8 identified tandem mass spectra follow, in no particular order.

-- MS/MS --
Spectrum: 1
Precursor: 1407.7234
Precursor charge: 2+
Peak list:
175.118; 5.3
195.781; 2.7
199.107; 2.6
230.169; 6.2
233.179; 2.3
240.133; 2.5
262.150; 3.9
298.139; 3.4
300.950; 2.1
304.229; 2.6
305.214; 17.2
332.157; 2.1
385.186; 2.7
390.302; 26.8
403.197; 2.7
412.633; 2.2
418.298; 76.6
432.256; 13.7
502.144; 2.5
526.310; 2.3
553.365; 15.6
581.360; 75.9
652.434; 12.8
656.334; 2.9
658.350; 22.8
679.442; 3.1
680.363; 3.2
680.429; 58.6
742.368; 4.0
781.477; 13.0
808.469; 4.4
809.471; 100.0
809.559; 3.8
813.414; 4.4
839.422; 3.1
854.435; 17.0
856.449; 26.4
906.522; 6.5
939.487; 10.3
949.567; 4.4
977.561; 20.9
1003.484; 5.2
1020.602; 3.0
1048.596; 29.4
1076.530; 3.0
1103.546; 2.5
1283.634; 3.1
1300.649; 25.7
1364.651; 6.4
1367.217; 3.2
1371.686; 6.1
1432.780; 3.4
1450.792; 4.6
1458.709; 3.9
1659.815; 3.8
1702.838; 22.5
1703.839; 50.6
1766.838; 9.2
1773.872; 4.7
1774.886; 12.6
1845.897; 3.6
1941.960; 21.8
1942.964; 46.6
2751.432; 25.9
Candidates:
- [+304.2071]-LYVEPAAPFSAPTYM[+15.9949]PTPEAVSR, probability 99%
Annotation: [(809.47, "b4"), (418.30, "b1"), (581.36, "b2"), (680.43, "b3"), (1942.96, "y19-CH4SO isotope"), (1048.60, "b7"), (390.30, "a1"), (856.45, "y8"), (1300.65, "y12-CH4SO"), (658.35, "y6"), (1702.84, "y16-CH4SO"), (1941.96, "y19-CH4SO"), (977.56, "b6"), (305.21, "intact tag"), (553.37, "a2"), (432.26, "y4"), (781.48, "a4"), (652.43, "a3"), (939.49, "y9-CH4SO"), (1766.84, "y16"), (906.52, "b5"), (1364.65, "y12"), (1371.69, "y13-CH4SO"), (175.12, "y1"), (1003.48, "y9"), (1773.87, "y17-CH4SO"), (1450.79, "b11"), (949.57, "a6"), (742.37, "y7-NH3"), (262.15, "y2"), (298.14, "int(EPA)"), (1432.78, "b11-H2O"), (839.42, "y8-NH3"), (1020.60, "a7"), (403.20, "int(APFS)"), (199.11, "int(PT)"), (240.13, "int(PAA)"), (332.16, "int(PFS)")]

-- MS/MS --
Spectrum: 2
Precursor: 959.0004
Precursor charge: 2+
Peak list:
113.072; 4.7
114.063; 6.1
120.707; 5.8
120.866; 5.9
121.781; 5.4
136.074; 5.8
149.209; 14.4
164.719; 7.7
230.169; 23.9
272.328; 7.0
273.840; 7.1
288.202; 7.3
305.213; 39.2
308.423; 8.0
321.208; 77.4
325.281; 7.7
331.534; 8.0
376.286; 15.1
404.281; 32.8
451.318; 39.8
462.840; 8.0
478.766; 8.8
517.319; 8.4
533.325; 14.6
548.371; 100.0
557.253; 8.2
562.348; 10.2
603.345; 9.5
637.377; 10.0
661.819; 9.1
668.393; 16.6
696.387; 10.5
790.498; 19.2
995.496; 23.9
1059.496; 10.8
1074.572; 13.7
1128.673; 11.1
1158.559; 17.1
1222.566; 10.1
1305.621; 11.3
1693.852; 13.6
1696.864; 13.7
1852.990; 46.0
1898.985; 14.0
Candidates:
- [+304.2071]-VEYM[+15.9949]TDYFPK[+304.2071], probability 99%
Annotation: [(548.37, "y2"), (451.32, "y1"), (305.21, "intact tag"), (404.28, "b1"), (995.50, "b6-CH4SO"), (1158.56, "b7-CH4SO"), (668.39, "a3"), (376.29, "a1"), (533.33, "b2"), (1074.57, "y6"), (1305.62, "b8-CH4SO"), (1059.50, "b6"), (696.39, "b3"), (1222.57, "b7"), (136.07, "Imm-Y")]

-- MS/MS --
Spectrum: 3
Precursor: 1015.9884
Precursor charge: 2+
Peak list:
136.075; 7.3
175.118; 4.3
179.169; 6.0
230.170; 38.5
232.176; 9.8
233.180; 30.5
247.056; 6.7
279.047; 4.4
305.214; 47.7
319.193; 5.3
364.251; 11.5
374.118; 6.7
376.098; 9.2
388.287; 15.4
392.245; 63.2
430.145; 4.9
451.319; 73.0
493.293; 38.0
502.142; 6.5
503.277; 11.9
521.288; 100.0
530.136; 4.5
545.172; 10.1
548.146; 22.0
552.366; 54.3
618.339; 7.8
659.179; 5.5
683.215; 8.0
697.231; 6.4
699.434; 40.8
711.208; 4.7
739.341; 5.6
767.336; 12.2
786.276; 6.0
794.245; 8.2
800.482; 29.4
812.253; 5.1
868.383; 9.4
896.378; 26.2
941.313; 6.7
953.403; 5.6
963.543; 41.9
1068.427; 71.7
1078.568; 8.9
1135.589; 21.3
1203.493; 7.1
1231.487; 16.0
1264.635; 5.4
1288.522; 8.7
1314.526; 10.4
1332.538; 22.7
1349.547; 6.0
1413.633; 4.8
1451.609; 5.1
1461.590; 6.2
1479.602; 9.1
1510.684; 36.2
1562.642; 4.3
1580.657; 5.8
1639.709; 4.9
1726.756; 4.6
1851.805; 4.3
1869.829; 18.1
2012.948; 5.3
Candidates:
- [+304.2071]-SEPC[+45.9877]EGDYTFTK[+304.2071], probability 90%
Annotation: [(521.29, "b2"), (451.32, "y1"), (1068.43, "b7"), (392.25, "b1"), (552.37, "y2"), (305.21, "intact tag"), (963.54, "y5"), (699.43, "y3"), (493.29, "a2"), (1510.68, "y10"), (800.48, "y4"), (896.38, "b5"), (1332.54, "b9"), (548.15, "int(PC[+45.9877]EGD)"), (1135.59, "y7"), (1231.49, "b8"), (767.34, "b4"), (503.28, "b2-H2O"), (364.25, "a1"), (1314.53, "b9-H2O"), (868.38, "a5"), (376.10, "int(EPC[+45.9877])"), (1479.60, "b10"), (1078.57, "y6"), (618.34, "b3"), (136.08, "Imm-Y"), (1203.49, "a8"), (247.06, "int(PC[+45.9877])"), (1461.59, "b10-H2O"), (1580.66, "b11"), (953.40, "b6"), (739.34, "a4"), (1264.64, "y8"), (1451.61, "a10"), (1413.63, "y9"), (711.21, "int(PC[+45.9877]EGDY)"), (279.05, "int(C[+45.9877]E)"), (1562.64, "b11-H2O")]

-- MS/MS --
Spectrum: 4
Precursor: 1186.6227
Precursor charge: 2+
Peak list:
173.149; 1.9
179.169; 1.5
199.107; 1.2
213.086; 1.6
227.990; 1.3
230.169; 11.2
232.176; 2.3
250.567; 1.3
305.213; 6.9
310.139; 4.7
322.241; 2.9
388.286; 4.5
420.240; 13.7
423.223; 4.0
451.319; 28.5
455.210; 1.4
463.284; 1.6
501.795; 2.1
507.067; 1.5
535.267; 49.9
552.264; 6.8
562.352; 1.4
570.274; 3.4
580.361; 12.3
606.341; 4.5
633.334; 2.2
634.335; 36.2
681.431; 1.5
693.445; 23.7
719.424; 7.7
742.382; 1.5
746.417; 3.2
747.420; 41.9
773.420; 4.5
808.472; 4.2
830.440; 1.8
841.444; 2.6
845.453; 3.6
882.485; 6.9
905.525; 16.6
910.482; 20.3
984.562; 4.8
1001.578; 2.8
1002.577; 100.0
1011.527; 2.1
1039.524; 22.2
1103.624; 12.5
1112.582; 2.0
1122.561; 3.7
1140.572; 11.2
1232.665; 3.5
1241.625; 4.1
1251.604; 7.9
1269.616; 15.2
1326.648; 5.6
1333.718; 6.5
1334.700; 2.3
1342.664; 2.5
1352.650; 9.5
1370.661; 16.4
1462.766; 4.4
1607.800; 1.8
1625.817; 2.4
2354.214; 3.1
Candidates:
- [+304.2071]-DDVLYETETPPDLEK[+304.2071], probability 99%
Annotation: [(1002.58, "y6"), (535.27, "b2"), (747.42, "b4"), (634.34, "b3"), (451.32, "y1"), (693.45, "y3"), (1039.52, "b6"), (910.48, "b5"), (905.53, "y5"), (1370.66, "b9"), (1269.62, "b8"), (420.24, "b1"), (1103.62, "y7"), (580.36, "y2"), (1140.57, "b7"), (1352.65, "b9-H2O"), (1251.60, "b8-H2O"), (719.42, "a4"), (305.21, "intact tag"), (882.49, "a5"), (552.26, "int(PPDLE)"), (1333.72, "y9"), (984.56, "y6-H2O"), (310.14, "int(PPD)"), (606.34, "a3"), (1462.77, "y10"), (808.47, "y4"), (1241.63, "a8"), (423.22, "int(PPDL)"), (1122.56, "b7-H2O"), (1232.67, "y8"), (1342.66, "a9"), (1625.82, "y11"), (1011.53, "a6"), (1112.58, "a7"), (1607.80, "y11-H2O"), (213.09, "int(PD)"), (455.21, "int(PDLE)"), (562.35, "y2-H2O"), (199.11, "int(TP)")]

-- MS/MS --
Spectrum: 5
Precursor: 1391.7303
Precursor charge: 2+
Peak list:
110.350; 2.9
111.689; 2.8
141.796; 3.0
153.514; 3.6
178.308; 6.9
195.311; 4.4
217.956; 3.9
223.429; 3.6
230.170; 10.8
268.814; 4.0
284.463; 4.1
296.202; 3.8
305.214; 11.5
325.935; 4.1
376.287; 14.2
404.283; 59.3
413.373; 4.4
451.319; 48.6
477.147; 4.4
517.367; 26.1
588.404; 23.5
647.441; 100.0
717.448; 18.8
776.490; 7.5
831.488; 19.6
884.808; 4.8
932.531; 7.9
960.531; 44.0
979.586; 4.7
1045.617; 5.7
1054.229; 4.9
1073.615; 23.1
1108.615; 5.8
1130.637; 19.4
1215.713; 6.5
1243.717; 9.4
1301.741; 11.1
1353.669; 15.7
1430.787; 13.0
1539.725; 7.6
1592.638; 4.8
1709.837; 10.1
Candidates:
- [+304.2071]-VLAENEIGIGEPC[+45.9877]ETTEPVK[+304.2071], probability 90%
Annotation: [(647.44, "y3"), (404.28, "b1"), (451.32, "y1"), (960.53, "b6"), (517.37, "b2"), (588.40, "b3"), (1073.62, "b7"), (831.49, "b5"), (1130.64, "b8"), (717.45, "b4"), (1353.67, "y9"), (376.29, "a1"), (305.21, "intact tag"), (1709.84, "y13"), (1243.72, "b9"), (932.53, "a6"), (1539.73, "y11"), (776.49, "y4"), (1045.62, "a7"), (477.15, "int(PC[+45.9877]ET)")]

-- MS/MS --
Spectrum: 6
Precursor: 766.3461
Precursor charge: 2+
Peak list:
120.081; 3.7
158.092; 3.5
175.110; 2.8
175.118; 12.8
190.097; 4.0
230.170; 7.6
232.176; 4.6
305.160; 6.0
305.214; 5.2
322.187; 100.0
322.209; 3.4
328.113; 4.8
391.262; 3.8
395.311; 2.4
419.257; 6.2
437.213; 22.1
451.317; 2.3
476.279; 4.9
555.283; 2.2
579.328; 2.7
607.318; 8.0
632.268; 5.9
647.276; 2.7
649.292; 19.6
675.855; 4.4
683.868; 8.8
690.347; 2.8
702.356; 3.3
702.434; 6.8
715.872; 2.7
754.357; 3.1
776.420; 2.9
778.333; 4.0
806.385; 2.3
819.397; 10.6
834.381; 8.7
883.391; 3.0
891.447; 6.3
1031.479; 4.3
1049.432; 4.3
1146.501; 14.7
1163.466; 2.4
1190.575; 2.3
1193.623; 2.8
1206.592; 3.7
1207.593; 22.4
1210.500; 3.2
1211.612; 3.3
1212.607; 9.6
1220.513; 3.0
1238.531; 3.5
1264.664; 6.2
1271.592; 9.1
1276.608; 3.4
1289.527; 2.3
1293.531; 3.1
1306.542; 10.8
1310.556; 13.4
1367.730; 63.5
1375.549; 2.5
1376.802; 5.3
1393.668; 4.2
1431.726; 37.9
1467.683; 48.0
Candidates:
- [+304.2071]-NGMM[+15.9949]EPDDFR, probability 95%
Annotation: [(322.19, "y2"), (437.21, "y3"), (649.29, "y5"), (1146.50, "b8-CH4SO"), (175.12, "y1"), (819.40, "b5-CH4SO"), (607.32, "b3"), (419.26, "b1"), (305.16, "y2-NH3"), (632.27, "y5-NH3"), (305.21, "intact tag"), (476.28, "b2"), (328.11, "int(PDD)"), (1049.43, "y9-CH4SO"), (1031.48, "b7-CH4SO"), (778.33, "y6"), (391.26, "a1"), (120.08, "Imm-F"), (158.09, "y1-NH3"), (1210.50, "b8"), (754.36, "b4"), (883.39, "b5"), (579.33, "a3")]

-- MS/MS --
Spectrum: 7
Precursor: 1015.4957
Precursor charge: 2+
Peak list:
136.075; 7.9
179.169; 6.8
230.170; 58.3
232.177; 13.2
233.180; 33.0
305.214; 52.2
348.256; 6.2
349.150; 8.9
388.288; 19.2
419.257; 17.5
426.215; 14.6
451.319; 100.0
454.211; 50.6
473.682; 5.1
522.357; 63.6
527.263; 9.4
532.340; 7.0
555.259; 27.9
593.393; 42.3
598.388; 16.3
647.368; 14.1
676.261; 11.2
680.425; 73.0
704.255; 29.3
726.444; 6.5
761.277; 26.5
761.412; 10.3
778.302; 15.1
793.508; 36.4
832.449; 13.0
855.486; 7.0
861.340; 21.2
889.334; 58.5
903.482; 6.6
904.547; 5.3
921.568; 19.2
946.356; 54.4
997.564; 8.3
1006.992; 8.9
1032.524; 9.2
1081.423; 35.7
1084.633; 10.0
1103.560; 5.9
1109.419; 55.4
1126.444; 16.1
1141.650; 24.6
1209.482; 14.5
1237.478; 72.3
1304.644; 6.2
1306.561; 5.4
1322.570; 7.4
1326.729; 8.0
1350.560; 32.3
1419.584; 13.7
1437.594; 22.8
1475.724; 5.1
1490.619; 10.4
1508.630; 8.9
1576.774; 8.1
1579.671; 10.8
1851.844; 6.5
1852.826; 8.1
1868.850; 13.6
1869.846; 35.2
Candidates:
- [+304.2071]-C[+45.9877]TC[+45.9877]GQGYQLSAAK[+304.2071], probability 90%
Annotation: [(451.32, "y1"), (680.43, "y4"), (1237.48, "b8"), (522.36, "y2"), (889.33, "b5"), (1109.42, "b7"), (946.36, "b6"), (305.21, "intact tag"), (454.21, "b1"), (593.39, "y3"), (793.51, "y5"), (1081.42, "a7"), (1350.56, "b9"), (704.26, "b3"), (555.26, "b2"), (761.28, "b4"), (1141.65, "y8"), (1437.59, "b10"), (861.34, "a5"), (921.57, "y6"), (426.22, "a1"), (1209.48, "a8"), (1419.58, "b10-H2O"), (676.26, "a3"), (1579.67, "b12"), (1490.62, "b11-H2O"), (1084.63, "y7"), (527.26, "a2"), (349.15, "int(QGY)"), (1508.63, "b11"), (1576.77, "y12"), (1326.73, "y10"), (136.08, "Imm-Y"), (1322.57, "a9"), (904.55, "y6-NH3"), (1475.72, "y11")]

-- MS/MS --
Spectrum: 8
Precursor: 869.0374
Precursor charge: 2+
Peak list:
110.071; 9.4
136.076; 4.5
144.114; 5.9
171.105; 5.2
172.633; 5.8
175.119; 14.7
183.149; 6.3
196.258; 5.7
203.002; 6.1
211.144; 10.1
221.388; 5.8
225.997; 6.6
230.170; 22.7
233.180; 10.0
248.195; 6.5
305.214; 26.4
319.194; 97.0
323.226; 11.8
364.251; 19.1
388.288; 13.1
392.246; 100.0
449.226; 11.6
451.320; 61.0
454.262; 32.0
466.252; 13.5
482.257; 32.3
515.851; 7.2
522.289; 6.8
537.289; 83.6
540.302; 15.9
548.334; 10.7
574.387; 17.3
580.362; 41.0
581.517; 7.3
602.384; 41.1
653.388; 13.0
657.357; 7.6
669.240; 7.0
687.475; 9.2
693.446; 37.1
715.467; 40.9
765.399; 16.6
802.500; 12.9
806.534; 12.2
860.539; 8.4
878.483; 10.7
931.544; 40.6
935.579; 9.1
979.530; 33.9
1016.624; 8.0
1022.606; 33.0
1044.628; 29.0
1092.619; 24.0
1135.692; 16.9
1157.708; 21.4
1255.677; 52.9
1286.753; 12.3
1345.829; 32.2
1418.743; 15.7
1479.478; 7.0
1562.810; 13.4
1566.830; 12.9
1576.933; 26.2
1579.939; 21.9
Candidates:
- [+304.2071]-SPIISEIIEK[+304.2071], probability 99%
Annotation: [(392.25, "b1"), (451.32, "y1"), (602.38, "b3"), (580.36, "y2"), (715.47, "b4"), (931.54, "b6"), (693.45, "y3"), (1022.61, "y6"), (1345.83, "y9"), (1044.63, "b7"), (305.21, "intact tag"), (1157.71, "b8"), (364.25, "a1"), (574.39, "a3"), (1135.69, "y7"), (540.30, "int(PIISE)"), (653.39, "int(PIISEI)"), (802.50, "b5"), (1286.75, "b9"), (806.53, "y4"), (211.14, "int(PI)"), (687.48, "a4"), (935.58, "y5"), (183.15, "int(PI-CO)")]

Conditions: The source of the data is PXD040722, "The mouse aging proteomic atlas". Organism of origin: Mus musculus. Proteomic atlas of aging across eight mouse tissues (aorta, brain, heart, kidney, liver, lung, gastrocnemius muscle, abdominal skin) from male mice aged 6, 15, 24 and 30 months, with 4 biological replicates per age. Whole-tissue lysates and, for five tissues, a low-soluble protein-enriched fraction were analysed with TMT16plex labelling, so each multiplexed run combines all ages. Proteins were digested with trypsin. Measured on Orbitrap Fusion Lumos.